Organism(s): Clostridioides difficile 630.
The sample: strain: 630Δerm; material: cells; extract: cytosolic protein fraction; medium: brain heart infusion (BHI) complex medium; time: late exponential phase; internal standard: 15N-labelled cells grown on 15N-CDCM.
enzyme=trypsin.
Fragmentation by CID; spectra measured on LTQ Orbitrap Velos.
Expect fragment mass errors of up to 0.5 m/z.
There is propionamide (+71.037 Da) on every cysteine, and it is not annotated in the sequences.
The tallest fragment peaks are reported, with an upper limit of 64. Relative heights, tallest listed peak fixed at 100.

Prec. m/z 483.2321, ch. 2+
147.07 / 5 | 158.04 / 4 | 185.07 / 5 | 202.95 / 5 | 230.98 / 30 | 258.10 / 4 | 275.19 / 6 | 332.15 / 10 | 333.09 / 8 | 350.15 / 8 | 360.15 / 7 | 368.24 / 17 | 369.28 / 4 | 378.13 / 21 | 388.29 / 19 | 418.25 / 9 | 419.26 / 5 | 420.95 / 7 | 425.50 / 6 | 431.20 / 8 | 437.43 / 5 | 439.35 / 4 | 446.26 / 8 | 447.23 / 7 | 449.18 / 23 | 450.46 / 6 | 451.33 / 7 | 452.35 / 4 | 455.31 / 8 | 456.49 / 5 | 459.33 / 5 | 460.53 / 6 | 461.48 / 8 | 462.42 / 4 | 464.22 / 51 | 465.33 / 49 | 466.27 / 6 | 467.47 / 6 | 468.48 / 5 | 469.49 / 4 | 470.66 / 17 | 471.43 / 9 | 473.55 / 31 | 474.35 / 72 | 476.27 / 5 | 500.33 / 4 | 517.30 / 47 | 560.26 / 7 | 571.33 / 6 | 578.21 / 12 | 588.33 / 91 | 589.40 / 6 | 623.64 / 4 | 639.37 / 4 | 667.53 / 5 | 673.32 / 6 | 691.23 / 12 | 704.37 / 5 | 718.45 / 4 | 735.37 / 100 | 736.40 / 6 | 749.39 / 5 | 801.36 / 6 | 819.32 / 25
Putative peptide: N[+0.9840]DFAELQK (very strong, 99%)
Calculated monoisotopic mass: 964.4502 Da | Mass error: -0.5 ppm | Intensity explained: 61% | Bonds covered: 6 of 7 | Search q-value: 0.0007 | Organism: Clostridioides difficile | Observed mass: 964.450 Da | Order not shown by the fragments: N1-D2
Interpreted peaks: 147.07 = y1, 230.98 = b2, 258.10 = y2-NH3, 275.19 = y2, 350.15 = a3, 360.15 = b3-H2O, 368.24 = y6^2, 378.13 = b3, 388.29 = y3, 431.20 = b4-H2O, 449.18 = b4, 474.35 = prec-H2O^2, 500.33 = y4-NH3, 517.30 = y4, 560.26 = b5-H2O, 571.33 = y5-NH3, 578.21 = b5, 588.33 = y5, 589.40 = y5 iso1, 673.32 = b6-H2O, 691.23 = b6, 718.45 = y6-NH3, 735.37 = y6, 736.40 = y6 iso1, 801.36 = b7-H2O, 819.32 = b7